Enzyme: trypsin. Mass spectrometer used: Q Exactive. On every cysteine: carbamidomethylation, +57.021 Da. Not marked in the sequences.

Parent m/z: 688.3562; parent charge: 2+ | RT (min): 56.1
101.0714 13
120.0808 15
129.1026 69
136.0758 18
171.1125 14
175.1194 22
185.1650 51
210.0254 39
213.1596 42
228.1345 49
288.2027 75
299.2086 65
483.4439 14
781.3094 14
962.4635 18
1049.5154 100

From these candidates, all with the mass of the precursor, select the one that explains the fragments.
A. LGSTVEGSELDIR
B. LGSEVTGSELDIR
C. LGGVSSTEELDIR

Candidate C: LGGVSSTEELDIR. Matched fragment ions of the b and y series: 3 for A, 3 for B and 5 for C.

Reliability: high, 99%
Ions assigned: b2 171.1125, y1 175.1194, b3 228.1345, y2 288.2027, y9 1049.5154